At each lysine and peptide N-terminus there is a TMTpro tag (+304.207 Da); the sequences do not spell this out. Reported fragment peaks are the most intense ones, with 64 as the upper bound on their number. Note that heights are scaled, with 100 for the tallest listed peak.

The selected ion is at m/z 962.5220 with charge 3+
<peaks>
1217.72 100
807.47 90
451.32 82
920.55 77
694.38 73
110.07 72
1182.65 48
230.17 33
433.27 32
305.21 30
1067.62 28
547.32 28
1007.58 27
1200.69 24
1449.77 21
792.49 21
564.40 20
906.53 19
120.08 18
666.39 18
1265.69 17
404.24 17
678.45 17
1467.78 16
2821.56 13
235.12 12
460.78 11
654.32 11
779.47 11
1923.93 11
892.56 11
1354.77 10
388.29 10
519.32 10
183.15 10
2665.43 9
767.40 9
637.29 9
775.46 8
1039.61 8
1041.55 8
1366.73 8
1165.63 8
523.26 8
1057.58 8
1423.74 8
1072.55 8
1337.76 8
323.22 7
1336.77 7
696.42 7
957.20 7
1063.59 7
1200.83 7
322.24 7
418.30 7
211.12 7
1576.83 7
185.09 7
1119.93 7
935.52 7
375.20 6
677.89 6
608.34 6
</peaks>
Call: QNFLLFDM[+15.9949]TTHPLTNNNIK [99%]
PTMs: oxidation on M8
Molecular formula: C117[13C]14H207N29[15N]4O37S
Calculated monoisotopic mass: 2884.5402 Da
Mass error: +1.4 ppm
Intensity explained: 77%
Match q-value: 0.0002
Protein match: Golgi phosphoprotein 3 (Golph3, Q9CRA5)
Protein positions: 192-210
Observed mass: 2884.544 Da
Order taken from the database: M8-T10, P12-L13
Labelled peaks:
- 110.07: imm(H)
- 120.08: imm(F)
- 235.12: internal HP
- 305.21: cleaved tag
- 375.20: internal NFL
- 433.27: b1
- 451.32: y1
- 519.32: a2
- 547.32: b2
- 564.40: y2
- 654.32: internal PLTNNN
- 666.39: a3
- 677.89: y9^2+
- 678.45: y3
- 694.38: b3
- 775.46: y4-NH3
- 779.47: a4
- 792.49: y4
- 807.47: b4
- 892.56: a5
- 906.53: y5
- 920.55: b5
- 1007.58: y6
- 1067.62: b6
- 1165.63: b7-NH3
- 1182.65: b7
- 1200.69: y8-NH3
- 1217.72: y8
- 1265.69: b8-CH4SO
- 1336.77: y9-H2O
- 1337.76: y9-NH3
- 1354.77: y9
- 1366.73: b9-CH4SO
- 1467.78: b10-CH4SO

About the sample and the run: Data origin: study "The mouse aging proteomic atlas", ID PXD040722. Origin (species): Mus musculus. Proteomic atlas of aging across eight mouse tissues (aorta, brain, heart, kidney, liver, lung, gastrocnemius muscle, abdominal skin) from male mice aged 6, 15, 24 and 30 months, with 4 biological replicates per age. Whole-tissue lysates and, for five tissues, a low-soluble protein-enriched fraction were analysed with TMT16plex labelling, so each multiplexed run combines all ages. Experimental condition: strain: C57BL/6J; genotype: wild type; mixed in run: ages 6, 15, 24 and 30 months. Digestion of the proteins employed trypsin. Instrument used: Orbitrap Fusion Lumos.